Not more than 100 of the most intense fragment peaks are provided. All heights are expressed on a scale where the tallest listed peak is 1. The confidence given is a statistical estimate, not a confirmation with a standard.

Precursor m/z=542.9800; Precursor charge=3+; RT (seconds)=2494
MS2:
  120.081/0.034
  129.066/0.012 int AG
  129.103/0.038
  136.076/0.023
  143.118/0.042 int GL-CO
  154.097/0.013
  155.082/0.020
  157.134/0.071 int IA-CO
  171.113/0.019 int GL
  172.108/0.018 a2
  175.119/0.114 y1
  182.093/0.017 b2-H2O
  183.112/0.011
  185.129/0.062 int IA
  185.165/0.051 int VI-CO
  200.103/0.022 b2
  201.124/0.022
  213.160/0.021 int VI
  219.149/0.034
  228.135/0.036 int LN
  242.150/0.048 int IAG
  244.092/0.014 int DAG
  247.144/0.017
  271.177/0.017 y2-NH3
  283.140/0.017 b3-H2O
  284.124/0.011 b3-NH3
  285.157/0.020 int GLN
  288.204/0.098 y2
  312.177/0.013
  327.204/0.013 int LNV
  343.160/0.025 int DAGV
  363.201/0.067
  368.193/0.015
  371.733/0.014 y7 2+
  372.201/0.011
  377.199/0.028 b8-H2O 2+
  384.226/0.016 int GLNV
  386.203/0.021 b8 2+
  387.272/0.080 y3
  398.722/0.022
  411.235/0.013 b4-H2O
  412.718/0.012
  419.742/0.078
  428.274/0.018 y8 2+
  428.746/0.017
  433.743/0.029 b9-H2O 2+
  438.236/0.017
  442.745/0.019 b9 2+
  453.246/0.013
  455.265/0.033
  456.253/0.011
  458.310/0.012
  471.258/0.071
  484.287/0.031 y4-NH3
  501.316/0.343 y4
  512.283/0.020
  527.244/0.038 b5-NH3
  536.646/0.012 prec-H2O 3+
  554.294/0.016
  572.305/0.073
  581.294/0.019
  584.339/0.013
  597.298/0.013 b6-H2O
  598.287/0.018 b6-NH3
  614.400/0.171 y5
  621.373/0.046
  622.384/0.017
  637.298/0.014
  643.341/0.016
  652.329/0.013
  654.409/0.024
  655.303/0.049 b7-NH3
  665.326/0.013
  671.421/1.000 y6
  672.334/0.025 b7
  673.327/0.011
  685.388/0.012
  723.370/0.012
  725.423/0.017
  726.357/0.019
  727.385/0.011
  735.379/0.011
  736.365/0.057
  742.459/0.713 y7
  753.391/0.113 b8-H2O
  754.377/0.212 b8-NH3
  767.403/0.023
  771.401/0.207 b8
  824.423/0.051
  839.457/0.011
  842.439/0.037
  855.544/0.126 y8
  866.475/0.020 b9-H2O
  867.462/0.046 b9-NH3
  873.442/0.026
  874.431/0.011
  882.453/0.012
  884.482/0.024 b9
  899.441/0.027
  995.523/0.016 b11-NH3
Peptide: QATKDAGVIAGLNVLR at M+1 0.90
Mods: none | Chemical formula: C70H124N22O22 | Matched intensity: 77% | Precursor neutral mass: 1625.918 Da (M+1 peak) | Order not shown by the fragments: Q1-A2, T3-G7

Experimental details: The sample derives from Homo sapiens. Digestion enzyme: trypsin. Fragmentation was done with HCD.